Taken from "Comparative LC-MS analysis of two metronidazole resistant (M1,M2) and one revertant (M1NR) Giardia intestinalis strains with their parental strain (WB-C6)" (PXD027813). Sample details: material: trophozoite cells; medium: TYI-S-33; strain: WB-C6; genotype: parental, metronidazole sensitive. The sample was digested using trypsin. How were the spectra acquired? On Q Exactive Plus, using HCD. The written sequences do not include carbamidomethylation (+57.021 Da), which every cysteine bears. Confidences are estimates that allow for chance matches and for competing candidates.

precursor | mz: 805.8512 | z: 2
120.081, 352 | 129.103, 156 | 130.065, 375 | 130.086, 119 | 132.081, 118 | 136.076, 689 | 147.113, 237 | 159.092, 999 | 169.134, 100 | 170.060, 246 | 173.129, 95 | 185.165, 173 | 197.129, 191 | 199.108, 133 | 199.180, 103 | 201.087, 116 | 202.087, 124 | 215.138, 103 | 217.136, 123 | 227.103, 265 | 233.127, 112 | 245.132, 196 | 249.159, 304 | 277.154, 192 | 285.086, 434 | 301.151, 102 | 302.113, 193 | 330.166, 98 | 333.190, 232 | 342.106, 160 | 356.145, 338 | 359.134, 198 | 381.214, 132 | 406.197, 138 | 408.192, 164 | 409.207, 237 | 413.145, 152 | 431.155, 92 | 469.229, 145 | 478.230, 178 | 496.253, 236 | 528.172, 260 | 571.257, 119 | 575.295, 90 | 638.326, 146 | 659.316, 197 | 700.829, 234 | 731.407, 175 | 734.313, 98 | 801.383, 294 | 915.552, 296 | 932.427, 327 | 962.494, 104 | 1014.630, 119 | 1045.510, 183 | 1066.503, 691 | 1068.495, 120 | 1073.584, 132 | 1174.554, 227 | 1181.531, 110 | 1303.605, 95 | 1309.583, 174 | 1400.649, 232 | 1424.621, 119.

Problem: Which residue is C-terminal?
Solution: Lysine [K].

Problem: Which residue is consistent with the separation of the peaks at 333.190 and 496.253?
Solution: The peaks are 163.063 apart, matching tyrosine (Y) with residue mass 163.063.

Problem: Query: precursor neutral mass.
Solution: Neutral mass: 1609.688 Da; formula: (m/z − 1.00728) × 2.

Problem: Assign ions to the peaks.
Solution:
147.113	y(1) +K
333.190	y(2) +W
496.253	y(3) +Y
659.316	y(4) +Y
1066.503	y(7) +PYF
1181.531	y(8) +D
1309.583	y(10) +GA
1424.621	y(11) +D
302.113	b(2) +WD
359.134	b(3) +G
129.103	y(1)-18
130.086	y(1)-17
408.192	int(PYF)
571.257	int(PYFY)
734.313	int(PYFYY)
120.081	imm. F
136.076	imm. Y
159.092	imm. W

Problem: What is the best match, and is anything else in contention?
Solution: WDGADPYFYYWK (firm)

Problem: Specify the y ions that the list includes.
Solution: y1, y2, y3, y4, y7, y8, y10 and y11.

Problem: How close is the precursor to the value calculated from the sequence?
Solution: We calculate m/z 805.8512, so the error is 0.0 ppm.

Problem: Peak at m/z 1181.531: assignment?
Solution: Assignment for m/z 1181.531: y(8), i.e. the last 8 residues (DPYFYYWK), charge 1+.